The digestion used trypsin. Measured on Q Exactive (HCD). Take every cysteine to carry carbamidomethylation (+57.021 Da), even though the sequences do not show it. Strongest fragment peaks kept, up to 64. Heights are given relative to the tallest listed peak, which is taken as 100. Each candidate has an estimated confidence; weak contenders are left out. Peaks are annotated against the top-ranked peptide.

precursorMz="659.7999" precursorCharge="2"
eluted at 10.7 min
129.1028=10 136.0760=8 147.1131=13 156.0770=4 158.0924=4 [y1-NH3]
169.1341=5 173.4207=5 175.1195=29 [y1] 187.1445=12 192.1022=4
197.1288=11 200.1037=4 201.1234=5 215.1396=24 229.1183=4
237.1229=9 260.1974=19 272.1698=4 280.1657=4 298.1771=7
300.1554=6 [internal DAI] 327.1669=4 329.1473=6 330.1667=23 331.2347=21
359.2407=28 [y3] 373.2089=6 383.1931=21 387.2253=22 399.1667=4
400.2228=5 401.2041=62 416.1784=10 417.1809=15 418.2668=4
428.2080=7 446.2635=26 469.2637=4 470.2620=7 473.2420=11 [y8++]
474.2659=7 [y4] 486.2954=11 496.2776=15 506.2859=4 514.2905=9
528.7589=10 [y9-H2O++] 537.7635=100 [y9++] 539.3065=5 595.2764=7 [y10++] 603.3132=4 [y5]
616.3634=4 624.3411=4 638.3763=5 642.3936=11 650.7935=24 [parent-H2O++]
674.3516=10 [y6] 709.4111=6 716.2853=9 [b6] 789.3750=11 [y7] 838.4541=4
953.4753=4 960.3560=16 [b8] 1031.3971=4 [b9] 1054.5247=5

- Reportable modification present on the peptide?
  The answer is no.

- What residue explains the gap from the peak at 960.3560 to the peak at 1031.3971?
  That is a gap of 71.0411, so it matches alanine (A) (residue mass 71.0371).

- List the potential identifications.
  1) EDERDAEDAIR [confident, 99%]